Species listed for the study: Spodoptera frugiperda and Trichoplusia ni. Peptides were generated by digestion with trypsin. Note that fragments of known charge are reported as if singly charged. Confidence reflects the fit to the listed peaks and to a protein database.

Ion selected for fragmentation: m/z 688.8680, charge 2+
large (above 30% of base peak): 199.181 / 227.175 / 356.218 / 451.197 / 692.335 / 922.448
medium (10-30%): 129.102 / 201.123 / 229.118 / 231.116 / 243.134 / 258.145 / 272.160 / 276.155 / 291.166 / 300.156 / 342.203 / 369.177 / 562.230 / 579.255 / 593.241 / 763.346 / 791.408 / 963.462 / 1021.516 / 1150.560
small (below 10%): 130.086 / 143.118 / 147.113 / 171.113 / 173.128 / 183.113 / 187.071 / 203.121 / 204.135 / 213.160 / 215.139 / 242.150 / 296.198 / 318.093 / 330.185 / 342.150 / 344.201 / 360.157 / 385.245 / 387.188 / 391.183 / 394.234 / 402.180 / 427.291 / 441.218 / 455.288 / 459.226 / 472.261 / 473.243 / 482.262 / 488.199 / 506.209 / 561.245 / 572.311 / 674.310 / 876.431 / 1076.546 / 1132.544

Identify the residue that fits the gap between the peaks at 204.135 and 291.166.
The distance between the peaks is 87.031, which fits the residue mass of serine (S), 87.032.

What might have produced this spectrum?
LLEVMVLQC[+57.0215]SGK (confident, 99%)

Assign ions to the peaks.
{"a2": 199.181, "b2": 227.175, "y6": 692.335, "y4": 451.197, "y8": 922.448, "b3": 356.218, "y7": 791.408, "internal-EV-CO": 201.123, "y5-NH3": 562.230, "y5": 579.255, "y9": 1021.516, "internal-LE": 243.134, "y10": 1150.560, "internal-EV": 229.118, "y3": 291.166, "internal-VM": 231.116, "internal-LEV": 342.203, "y1-H2O": 129.102, "internal-EVM": 360.157, "internal-VM-CO": 203.121, "y1": 147.113, "internal-LQ": 242.150, "y2": 204.135, "y5-H2O": 561.245, "b4": 455.288, "internal-EVM-H2O": 342.150, "internal-MVL": 344.201, "internal-VMV": 330.185, "internal-EVMV": 459.226, "y1-NH3": 130.086, "internal-LE-CO": 215.139, "internal-LQC[+57.0215]": 402.180, "internal-LEVM": 473.243, "internal-VL": 213.160, "y10-H2O": 1132.544, "a4": 427.291, "internal-MVLQ": 472.261}

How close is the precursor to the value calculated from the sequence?
m/z (calc) = 688.8674; error = +0.8 ppm.

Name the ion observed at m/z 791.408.
m/z 791.408 = y7; the last 7 residues (VLQCSGK), charge 1+.

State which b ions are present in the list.
b2, b3 and b4.